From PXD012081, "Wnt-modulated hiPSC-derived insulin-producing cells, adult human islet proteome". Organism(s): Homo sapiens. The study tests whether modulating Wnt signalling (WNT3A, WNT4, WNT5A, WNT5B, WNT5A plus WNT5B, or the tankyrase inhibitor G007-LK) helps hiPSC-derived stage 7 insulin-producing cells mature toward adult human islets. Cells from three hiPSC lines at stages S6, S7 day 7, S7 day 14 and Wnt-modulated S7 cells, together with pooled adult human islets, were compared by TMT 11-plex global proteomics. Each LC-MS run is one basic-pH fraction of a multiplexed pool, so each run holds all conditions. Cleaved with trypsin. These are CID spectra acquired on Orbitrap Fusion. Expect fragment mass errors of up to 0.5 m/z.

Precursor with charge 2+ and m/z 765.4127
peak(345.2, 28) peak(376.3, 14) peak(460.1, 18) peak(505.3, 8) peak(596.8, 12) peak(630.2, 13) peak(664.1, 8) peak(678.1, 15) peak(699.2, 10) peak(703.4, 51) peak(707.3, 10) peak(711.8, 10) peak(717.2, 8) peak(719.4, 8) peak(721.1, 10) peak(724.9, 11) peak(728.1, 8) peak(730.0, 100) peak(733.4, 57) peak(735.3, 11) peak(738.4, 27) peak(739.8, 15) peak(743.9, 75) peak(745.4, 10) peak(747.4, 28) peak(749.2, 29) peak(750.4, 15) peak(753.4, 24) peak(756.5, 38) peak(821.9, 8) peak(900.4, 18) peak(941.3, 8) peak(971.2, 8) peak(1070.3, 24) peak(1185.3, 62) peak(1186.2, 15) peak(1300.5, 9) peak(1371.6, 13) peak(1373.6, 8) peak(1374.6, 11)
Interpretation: (tmt)-N(deam)DVAPTLMSVPR (45%)
Annotation:
peak(345.2, 28)(b1) peak(376.3, 14)(unknown) peak(460.1, 18)(b2) peak(505.3, 8)(unknown) peak(596.8, 12)(unknown) peak(630.2, 13)(b4) peak(664.1, 8)(unknown) peak(678.1, 15)(unknown) peak(699.2, 10)(a5) peak(703.4, 51)(unknown) peak(707.3, 10)(unknown) peak(711.8, 10)(unknown) peak(717.2, 8)(unknown) peak(719.4, 8)(unknown) peak(721.1, 10)(unknown) peak(724.9, 11)(unknown) peak(728.1, 8)(unknown) peak(730.0, 100)(unknown) peak(733.4, 57)(unknown) peak(735.3, 11)(unknown) peak(738.4, 27)(unknown) peak(739.8, 15)(unknown) peak(743.9, 75)(unknown) peak(745.4, 10)(unknown) peak(747.4, 28)(unknown) peak(749.2, 29)(unknown) peak(750.4, 15)(unknown) peak(753.4, 24)(unknown) peak(756.5, 38)(parent-H2O^2+) peak(821.9, 8)(unknown) peak(900.4, 18)(y8) peak(941.3, 8)(b7) peak(971.2, 8)(unknown) peak(1070.3, 24)(y10) peak(1185.3, 62)(y11) peak(1186.2, 15)(y11 isotope) peak(1300.5, 9)(unknown) peak(1371.6, 13)(unknown) peak(1373.6, 8)(unknown) peak(1374.6, 11)(unknown)